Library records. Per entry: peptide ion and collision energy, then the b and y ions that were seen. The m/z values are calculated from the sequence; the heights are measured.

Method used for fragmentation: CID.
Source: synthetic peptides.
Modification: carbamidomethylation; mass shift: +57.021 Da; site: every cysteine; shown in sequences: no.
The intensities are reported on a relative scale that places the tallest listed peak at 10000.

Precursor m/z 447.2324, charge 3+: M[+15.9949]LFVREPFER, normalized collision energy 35
[175.119,114] [y1]
[226.119,5] [y3^2]
[261.127,840] [b2]
[274.645,333] [y4^2]
[304.162,179] [y2]
[332.186,61] [b5^2]
[396.707,401] [b6^2]
[408.195,781] [b3]
[417.217,1273] [y6^2]
[445.234,1] [b7^2]
[451.230,96] [y3]
[466.751,2993] [y7^2]
[507.264,80] [b4]
[518.768,21] [b8^2]
[540.285,10000] [y8^2]
[548.283,522] [y4]
[583.289,57] [b9^2]
[596.827,1161] [y9^2]
[663.365,8] [b5]
[677.325,52] [y5]
[792.407,56] [b6]
[833.426,1] [y6]
[889.460,2] [b7]
[1036.528,1] [b8]

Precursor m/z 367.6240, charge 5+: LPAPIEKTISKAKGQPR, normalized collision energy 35
[175.119,71] [y1]
[195.787,12] [y5^3]
[211.144,352] [b2]
[229.130,15] [y4^2]
[262.164,46] [y7^3]
[272.172,161] [y2]
[282.181,131] [b3]
[291.175,169] [y8^3]
[293.177,76] [y5^2]
[328.696,537] [y6^2]
[328.870,537] [y9^3]
[375.231,14] [b7^2]
[379.234,203] [b4]
[392.743,244] [y7^2]
[393.576,95] [b11^3]
[400.230,104] [y3]
[405.251,761] [y11^3]
[417.255,75] [b12^3]
[425.755,59] [b8^2]
[436.259,974] [y8^2]
[448.265,443] [y12^3]
[457.252,313] [y4]
[459.954,19] [b13^3]
[478.961,41] [b14^3]
[482.297,57] [b9^2]
[485.960,603] [y13^3]
[492.318,102] [b5]
[492.801,427] [y9^2]
[518.310,10000] [y14^3]
[521.647,41] [b15^3]
[525.813,47] [b10^2]
[541.990,1094] [y15^3]
[543.325,931] [y10^2]
[553.998,7] [b16^3]
[574.340,5] [y16^3]
[585.347,68] [y5]
[607.372,94] [y11^2]
[621.361,45] [b6]
[625.379,2] [b12^2]
[656.384,30] [y6]
[728.436,25] [y13^2]
[749.456,14] [b7]
[850.503,3] [b8]

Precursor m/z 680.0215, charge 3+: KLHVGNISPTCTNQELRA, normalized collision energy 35
[242.186,225] [b2]
[246.156,591] [y2]
[268.171,99] [b5^2]
[325.193,115] [b6^2]
[359.240,1399] [y3]
[365.696,119] [y6^2]
[379.245,352] [b3]
[381.735,410] [b7^2]
[416.220,725] [y7^2]
[425.251,3223] [b8^2]
[473.777,518] [b9^2]
[478.314,815] [b4]
[488.283,1285] [y4]
[496.235,1028] [y8^2]
[524.301,1522] [b10^2]
[535.335,425] [b5]
[546.759,256] [y9^2]
[595.285,10000] [y10^2]
[604.316,2140] [b11^2]
[616.341,1595] [y5]
[638.801,2578] [y11^2]
[649.378,1095] [b6]
[654.840,1530] [b12^2]
[695.343,272] [y12^2]
[711.862,813] [b13^2]
[730.384,1869] [y6]
[752.365,323] [y13^2]
[762.462,1890] [b7]
[775.891,1821] [b14^2]
[780.875,367] [y14^2]
[830.410,515] [y15^2]
[831.432,3491] [y7]
[840.412,1995] [b15^2]
[849.494,5298] [b8]
[896.954,2961] [b16^2]
[898.939,1149] [y16^2]
[946.547,595] [b9]
[955.481,1074] [y17^2]
[975.005,360] [b17^2]
[991.463,1235] [y8]
[1047.595,448] [b10]
[1092.510,550] [y9]
[1189.563,1609] [y10]
[1207.625,76] [b11]
[1276.595,304] [y11]
[1308.673,58] [b12]
[1389.679,11] [y12]
[1422.716,27] [b13]